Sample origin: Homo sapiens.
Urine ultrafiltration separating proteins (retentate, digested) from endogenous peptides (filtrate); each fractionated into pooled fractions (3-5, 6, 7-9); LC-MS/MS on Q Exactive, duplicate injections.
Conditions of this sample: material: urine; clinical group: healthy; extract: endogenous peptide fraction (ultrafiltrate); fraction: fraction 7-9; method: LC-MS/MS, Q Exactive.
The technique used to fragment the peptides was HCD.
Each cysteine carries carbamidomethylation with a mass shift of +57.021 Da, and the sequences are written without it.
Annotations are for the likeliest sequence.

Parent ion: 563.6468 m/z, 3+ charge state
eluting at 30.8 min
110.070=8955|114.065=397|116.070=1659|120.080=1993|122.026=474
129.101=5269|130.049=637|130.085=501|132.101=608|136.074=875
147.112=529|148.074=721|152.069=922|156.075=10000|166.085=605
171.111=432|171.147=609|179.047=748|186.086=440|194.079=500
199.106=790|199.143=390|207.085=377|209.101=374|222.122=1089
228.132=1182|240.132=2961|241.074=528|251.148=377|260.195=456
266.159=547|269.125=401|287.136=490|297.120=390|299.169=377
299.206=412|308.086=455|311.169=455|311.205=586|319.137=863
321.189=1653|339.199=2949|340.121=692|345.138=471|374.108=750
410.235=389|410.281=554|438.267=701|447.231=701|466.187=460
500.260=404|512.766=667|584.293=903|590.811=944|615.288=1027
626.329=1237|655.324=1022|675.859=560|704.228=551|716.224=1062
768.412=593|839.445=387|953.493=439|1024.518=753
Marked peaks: 156.075 -> y1+, 319.137 -> y2+, 447.231 -> y3+, 584.293 -> y4+, 655.324 -> y5+, 768.412 -> y6+, 839.445 -> y7+, 953.493 -> y8+, 1024.518 -> y9+, 512.766 -> y9++, 590.811 -> y11++, 626.329 -> y12++, 675.859 -> y13++, 240.132 -> b2+, 339.199 -> b3+, 438.267 -> b4+, 222.122 -> b2-H2O+, 321.189 -> b3-H2O+, 311.205 -> a3+, 171.111 -> int. VA, 171.147 -> int. VV-CO, 186.086 -> int. AN, 199.143 -> int. VV, 209.101 -> int. AH, 228.132 -> int. VAG, 266.159 -> int. HK, 299.169 -> int. NAL, 500.260 -> int. AHKY, 110.070 -> imm(H), 136.074 -> imm(Y)
Call: [Gln->pyro-Glu]-QKVVAGVANALAHKYH - 0.99
Monoisotopic mass: 1687.9158 Da
Bond coverage: 13 of 15
Precursor neutral mass: 1687.919 Da